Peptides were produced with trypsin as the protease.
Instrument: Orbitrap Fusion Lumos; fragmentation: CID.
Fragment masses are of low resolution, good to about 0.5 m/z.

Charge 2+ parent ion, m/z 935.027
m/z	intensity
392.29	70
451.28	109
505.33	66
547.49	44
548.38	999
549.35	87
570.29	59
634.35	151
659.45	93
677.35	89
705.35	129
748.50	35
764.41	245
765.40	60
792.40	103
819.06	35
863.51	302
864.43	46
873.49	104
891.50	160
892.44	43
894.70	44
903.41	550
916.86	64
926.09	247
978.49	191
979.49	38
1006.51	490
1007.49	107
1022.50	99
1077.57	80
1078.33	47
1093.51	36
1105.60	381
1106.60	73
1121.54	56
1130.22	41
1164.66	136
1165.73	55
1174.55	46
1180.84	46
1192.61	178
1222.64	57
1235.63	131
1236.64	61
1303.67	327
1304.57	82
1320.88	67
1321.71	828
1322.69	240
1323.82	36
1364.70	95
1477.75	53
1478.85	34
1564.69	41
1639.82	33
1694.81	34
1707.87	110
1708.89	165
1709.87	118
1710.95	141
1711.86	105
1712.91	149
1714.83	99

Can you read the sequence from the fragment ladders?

For the precursor at m/z 935.027 in charge state 2+, the neutral mass is 1868.039 Da.

y series (read from the C-terminus; start 19.018, water plus a proton):
y1 451.28: +432.26 = K(+304.21)
y2 548.38: +97.10 = P
y3 677.35: +128.97 = E
y4 764.41: +87.06 = S
y5 863.51: +99.10 = V
y6 978.49: +114.98 = D
y ion 1164.66: +186.17 = a gap that may be W, or A + D, or E + G, or S + V (this step gives no order)
y ion 1235.63: +70.97 = A
y ion 1364.70: +129.07 = E
y ion 1477.75: +113.05 = L/I
Going from the last y ion to the whole peptide (MH+): 391.30 = S with the terminal +304.21

From the N-terminus, the b series, with one proton (1.007) as its origin:
b1 392.29: +391.28 = S with the terminal +304.21
b2 505.33: +113.04 = L/I
b3 634.35: +129.02 = E
b4 705.35: +71.00 = A
b5 792.40: +87.05 = S
b6 891.50: +99.10 = V
b7 1006.51: +115.01 = D
b8 1105.60: +99.09 = V
b9 1192.61: +87.01 = S
b10 1321.71: +129.10 = E
Final b -> MH+ less water: 529.33 = a gap that may be K(+304.21) + P (this step gives no order)

[+304.2071]-SIEASVDVSEPK[+304.2071], calculated mass 1868.039 Da, is the peptide that was matched. Caveat: nothing in these steps tells L from I.

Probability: 0.99
Peak identities: 451.28 is y1; 548.38 is y2; 677.35 is y3; 764.41 is y4; 863.51 is y5; 978.49 is y6; 1164.66 is y8; 1235.63 is y9; 1364.70 is y10; 1477.75 is y11; 392.29 is b1; 505.33 is b2; 634.35 is b3; 705.35 is b4; 792.40 is b5; 891.50 is b6; 1006.51 is b7; 1105.60 is b8; 1192.61 is b9; 1321.71 is b10; 659.45 is y3-H2O; 873.49 is b6-H2O; 1174.55 is b9-H2O; 1303.67 is b10-H2O; 926.09 is precursor-H2O++; 549.35 is y2 13C; 765.40 is y4 13C; 864.43 is y5 13C; 892.44 is b6 13C; 979.49 is y6 13C; 1007.49 is b7 13C; 1106.60 is b8 13C; 1165.73 is y8 13C; 1236.64 is y9 13C; 1304.57 is b10-H2O 13C; 1322.69 is b10 13C; 1478.85 is y11 13C